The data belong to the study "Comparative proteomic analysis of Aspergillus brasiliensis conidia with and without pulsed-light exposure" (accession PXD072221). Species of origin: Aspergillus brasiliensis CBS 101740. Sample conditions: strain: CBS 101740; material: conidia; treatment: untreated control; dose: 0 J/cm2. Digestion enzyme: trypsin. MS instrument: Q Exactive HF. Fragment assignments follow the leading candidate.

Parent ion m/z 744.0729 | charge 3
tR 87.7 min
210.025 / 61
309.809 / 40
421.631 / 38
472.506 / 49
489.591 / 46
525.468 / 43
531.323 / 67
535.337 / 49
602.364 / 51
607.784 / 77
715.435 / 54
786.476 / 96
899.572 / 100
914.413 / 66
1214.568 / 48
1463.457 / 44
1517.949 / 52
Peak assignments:
| m/z | ion |
|---|---|
| 531.323 | y_5 |
| 602.364 | y_6 +A |
| 715.435 | y_7 +I |
| 786.476 | y_8 +A |
| 899.572 | y_9 +L |
| 914.413 | b_8-H2O |
| 1214.568 | b_11-H2O |
| 607.784 | b_11-H2O++ |
Candidate peptides:
1. (+42.01)-TERTDSLSVNSVLAIAATALR (90%)
PTMs: acetylation on the N-terminus | Monoisotopic mass: 2229.1965 Da | Mass error: +0.2 ppm | Matched intensity: 57% | Protein: Uncharacterized protein (ASPBRDRAFT_36688, A0A1L9V0N4) | Location: 2-22 | Protein's organism: Aspergillus brasiliensis | Measured neutral mass: 2229.197 Da | Stretches of unproven order: T1-V12, A17-R21